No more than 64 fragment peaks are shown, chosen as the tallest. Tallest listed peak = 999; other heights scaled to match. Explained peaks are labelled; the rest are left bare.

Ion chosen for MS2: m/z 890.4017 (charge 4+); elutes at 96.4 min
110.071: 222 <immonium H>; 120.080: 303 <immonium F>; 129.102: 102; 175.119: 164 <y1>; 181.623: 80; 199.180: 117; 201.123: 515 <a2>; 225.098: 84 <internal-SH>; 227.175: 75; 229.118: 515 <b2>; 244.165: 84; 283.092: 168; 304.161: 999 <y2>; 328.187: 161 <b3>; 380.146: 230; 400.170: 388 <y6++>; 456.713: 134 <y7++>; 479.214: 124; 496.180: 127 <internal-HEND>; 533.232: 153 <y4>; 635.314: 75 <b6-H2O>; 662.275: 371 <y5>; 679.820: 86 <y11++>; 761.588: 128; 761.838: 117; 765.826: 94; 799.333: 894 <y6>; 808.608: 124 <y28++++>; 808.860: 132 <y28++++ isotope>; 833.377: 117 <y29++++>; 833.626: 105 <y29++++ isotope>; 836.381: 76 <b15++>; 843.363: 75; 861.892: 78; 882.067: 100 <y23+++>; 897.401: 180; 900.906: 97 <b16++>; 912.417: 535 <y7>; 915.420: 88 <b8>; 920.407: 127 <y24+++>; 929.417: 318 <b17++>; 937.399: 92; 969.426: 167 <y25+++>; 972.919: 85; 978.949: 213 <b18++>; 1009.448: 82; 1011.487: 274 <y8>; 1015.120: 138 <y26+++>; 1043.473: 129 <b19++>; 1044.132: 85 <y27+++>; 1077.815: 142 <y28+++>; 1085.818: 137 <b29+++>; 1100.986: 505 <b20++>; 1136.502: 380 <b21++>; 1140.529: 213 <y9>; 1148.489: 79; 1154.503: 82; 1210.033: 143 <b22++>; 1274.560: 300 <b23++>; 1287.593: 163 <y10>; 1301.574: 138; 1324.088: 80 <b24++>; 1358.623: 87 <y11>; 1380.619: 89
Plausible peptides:
#1 DLVTSHFDSGRPTEEEGVEDAFEVLHENDER (99%)
Modifications: none; Molecular formula: C150H224N42O59; Error: -1.2 ppm; Neutral mass: 3557.578 Da; Residues whose order the peaks leave open: D1-L2, S9-E15, N28-D29

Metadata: The sample was taken from Arabidopsis thaliana. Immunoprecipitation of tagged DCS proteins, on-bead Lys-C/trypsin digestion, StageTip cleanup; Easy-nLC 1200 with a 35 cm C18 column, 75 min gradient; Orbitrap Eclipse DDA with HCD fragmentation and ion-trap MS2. Sample details: genotype: DCS3 overexpression (HA tag); treatment: immunoprecipitation bait DCS3 (HA tag). The proteins had been digested by trypsin. The technique used to fragment the peptides was HCD.